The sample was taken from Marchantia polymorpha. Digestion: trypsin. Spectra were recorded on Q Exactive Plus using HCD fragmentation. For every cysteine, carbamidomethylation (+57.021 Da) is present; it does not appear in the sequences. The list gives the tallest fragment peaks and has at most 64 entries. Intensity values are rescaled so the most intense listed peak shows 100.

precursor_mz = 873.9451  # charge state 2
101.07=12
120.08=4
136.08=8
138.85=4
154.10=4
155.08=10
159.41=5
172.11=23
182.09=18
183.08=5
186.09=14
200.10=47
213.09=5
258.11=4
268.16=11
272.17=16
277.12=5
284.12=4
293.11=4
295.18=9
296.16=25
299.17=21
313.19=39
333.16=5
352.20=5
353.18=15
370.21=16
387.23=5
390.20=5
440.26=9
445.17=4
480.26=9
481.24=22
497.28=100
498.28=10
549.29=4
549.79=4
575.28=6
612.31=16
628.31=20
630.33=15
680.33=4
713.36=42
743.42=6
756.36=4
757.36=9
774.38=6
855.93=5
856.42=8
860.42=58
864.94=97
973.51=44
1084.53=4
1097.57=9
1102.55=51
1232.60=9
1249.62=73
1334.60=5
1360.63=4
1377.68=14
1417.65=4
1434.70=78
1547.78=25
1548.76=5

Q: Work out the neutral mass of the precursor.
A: 1745.876 Da, found by subtracting 1.00728 from the m/z and multiplying the difference by 2.

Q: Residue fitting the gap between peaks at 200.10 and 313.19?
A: That is a gap of 113.09, so it matches leucine or isoleucine (L/I) (residue mass 113.08).

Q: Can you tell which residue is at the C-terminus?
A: Arginine (R).

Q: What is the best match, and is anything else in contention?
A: QAIGQFELFTDGPAPR
Confidence: 0.99
Runners-up: n/a

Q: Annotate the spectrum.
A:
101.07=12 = a1+
120.08=4 = imm F
136.08=8 = none
138.85=4 = none
154.10=4 = none
155.08=10 = internal GP
159.41=5 = none
172.11=23 = a2+
182.09=18 = b2-H2O+
183.08=5 = b2-NH3+
186.09=14 = internal GQ
200.10=47 = b2+
213.09=5 = none
258.11=4 = none
268.16=11 = none
272.17=16 = y2+
277.12=5 = internal FE
284.12=4 = none
293.11=4 = none
295.18=9 = b3-H2O+
296.16=25 = b3-NH3+
299.17=21 = internal IGQ
313.19=39 = b3+
333.16=5 = internal GQF
352.20=5 = b4-H2O+
353.18=15 = b4-NH3+
370.21=16 = b4+
387.23=5 = none
390.20=5 = internal FEL
440.26=9 = y4+
445.17=4 = none
480.26=9 = b5-H2O+
481.24=22 = b5-NH3+
497.28=100 = y5+
498.28=10 = none
549.29=4 = none
549.79=4 = none
575.28=6 = none
612.31=16 = y6+
628.31=20 = b6-NH3+
630.33=15 = none
680.33=4 = y12-H2O++
713.36=42 = y7+
743.42=6 = none
756.36=4 = b7-H2O+
757.36=9 = b7-NH3+
774.38=6 = b7+
855.93=5 = none
856.42=8 = none
860.42=58 = y8+
864.94=97 = prec-H2O++
973.51=44 = y9+
1084.53=4 = y10-H2O+
1097.57=9 = none
1102.55=51 = y10+
1232.60=9 = b11-H2O+
1249.62=73 = y11+
1334.60=5 = none
1360.63=4 = none
1377.68=14 = y12+
1417.65=4 = none
1434.70=78 = y13+
1547.78=25 = y14+
1548.76=5 = none

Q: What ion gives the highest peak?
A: Peak m/z 497.28 -> y5+: the last 5 residues (GPAPR), charge 1+.

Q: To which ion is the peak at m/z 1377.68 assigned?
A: The peak at m/z 1377.68 belongs to y12+, i.e. the last 12 residues (QFELFTDGPAPR), charge 1+.

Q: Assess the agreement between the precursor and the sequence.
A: Using the theoretical m/z of 873.9441, one obtains an error of +1.1 ppm.

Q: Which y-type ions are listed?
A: y2, y4, y5, y6, y7, y8, y9, y10, y11, y12, y13 and y14.